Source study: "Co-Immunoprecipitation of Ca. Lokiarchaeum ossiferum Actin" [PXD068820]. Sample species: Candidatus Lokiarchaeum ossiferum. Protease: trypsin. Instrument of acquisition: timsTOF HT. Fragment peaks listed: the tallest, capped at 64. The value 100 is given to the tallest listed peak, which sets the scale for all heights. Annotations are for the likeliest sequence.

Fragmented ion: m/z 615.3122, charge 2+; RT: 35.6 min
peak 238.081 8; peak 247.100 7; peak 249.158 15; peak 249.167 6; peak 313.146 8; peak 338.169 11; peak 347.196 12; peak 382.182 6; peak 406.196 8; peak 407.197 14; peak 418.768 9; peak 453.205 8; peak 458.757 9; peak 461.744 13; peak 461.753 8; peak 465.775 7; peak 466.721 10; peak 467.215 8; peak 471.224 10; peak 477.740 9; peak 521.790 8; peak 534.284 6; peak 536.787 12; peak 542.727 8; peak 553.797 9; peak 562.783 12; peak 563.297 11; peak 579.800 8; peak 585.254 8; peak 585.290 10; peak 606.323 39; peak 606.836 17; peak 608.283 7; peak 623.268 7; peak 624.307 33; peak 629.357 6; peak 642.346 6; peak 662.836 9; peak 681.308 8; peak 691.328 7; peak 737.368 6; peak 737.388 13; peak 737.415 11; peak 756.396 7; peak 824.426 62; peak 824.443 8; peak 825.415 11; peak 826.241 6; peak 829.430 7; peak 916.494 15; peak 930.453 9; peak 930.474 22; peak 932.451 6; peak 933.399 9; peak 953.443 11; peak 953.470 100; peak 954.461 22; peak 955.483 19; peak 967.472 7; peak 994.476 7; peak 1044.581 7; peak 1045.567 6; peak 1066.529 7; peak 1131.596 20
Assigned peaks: 249.158 is a2+; 406.196 is b3+; 606.323 is b5+; 624.307 is y5+; 737.388 is y6+; 824.426 is y7+; 953.470 is y8+
Putative peptide: YLESLNTYAR
Probability correct: 0.90
Elemental formula: C55H84N14O18; Mass error: +0.8 ppm; Species: Candidatus Lokiarchaeum